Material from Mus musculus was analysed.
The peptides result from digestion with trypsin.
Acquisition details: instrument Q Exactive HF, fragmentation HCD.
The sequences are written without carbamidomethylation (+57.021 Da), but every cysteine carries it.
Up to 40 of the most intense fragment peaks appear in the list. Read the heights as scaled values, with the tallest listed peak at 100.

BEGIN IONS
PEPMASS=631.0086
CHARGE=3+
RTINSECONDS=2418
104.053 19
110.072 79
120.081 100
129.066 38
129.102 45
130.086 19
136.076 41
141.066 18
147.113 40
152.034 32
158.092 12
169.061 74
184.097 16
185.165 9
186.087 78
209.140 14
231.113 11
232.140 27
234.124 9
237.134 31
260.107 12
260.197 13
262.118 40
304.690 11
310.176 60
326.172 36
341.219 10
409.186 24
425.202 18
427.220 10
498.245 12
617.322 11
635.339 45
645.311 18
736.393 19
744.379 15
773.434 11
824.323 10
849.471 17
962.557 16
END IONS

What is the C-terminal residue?
It is lysine (K).

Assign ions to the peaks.
110.072 [immonium H], 120.081 [immonium F], 129.102 [y1-H2O], 130.086 [y1-NH3], 136.076 [immonium Y], 147.113 [y1], 158.092 [a2], 169.061 [b2-NH3], 186.087 [b2], 209.140 [VH-CO internal], 234.124 [FN-CO internal], 237.134 [VH internal], 262.118 [FN internal], 310.176 [y2], 326.172 [PLD internal], 409.186 [FNF internal], 425.202 [y3], 427.220 [TPLD internal], 498.245 [NFVH internal], 635.339 [y5], 736.393 [y6], 849.471 [y7], 962.557 [y8]

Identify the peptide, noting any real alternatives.
GQFNFVHVIITPLDYK
Confidence: secure, 99%